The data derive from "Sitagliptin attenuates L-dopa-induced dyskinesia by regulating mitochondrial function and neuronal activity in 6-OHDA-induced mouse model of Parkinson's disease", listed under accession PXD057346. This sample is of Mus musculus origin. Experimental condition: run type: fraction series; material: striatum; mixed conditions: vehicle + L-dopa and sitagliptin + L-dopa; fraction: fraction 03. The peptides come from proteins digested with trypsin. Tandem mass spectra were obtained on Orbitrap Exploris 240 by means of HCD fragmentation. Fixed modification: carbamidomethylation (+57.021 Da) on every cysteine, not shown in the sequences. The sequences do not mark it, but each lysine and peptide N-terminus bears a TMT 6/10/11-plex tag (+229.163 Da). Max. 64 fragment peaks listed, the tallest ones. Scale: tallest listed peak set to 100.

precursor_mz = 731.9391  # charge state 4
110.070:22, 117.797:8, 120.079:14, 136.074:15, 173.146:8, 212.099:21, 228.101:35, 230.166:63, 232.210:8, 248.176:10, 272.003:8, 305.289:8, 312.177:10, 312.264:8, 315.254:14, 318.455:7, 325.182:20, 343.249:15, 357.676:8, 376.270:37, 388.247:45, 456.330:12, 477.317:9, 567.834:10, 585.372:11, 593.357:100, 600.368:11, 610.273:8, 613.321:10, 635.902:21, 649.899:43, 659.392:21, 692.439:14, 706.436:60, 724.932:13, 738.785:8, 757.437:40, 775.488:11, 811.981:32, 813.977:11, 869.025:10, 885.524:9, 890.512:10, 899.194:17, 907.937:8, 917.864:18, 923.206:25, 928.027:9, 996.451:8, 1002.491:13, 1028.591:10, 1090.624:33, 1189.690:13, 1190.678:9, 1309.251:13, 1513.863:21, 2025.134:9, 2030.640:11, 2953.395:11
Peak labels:
212.099,int PN
230.166,tag ion
315.254,a1
325.182,int LPN
343.249,b1
376.270,y1
388.247,y5^2
456.330,b2
585.372,b3
593.357,b6^2
649.899,b7^2
659.392,y4-NH3
706.436,b8^2
757.437,y12^2
775.488,y5
811.981,b10^2
813.977,y13^2
890.512,y6
928.027,y15^2
1090.624,y8
1189.690,y9
1513.863,y12
ID: LLEQKDILPNLVSLDVSGRK (confidence 0.99)
Modifications: only the fixed ones | Elemental formula: C123[13C]12H233N30[15N]3O37 | Monoisotopic mass: 2923.7679 Da | Precursor error: -13.9 ppm | Intensity explained: 59% | Cleavages seen: 13 of 19 | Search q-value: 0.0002 | Source protein: Protein zyg-11 homolog B (Zyg11b, Q3UFS0) | Location: 258-277 | Protein's organism: Mus musculus | Observed mass: 2923.727 Da | Order not shown by the fragments: Q4-K5, P9-N10, S13-L14, V16-R19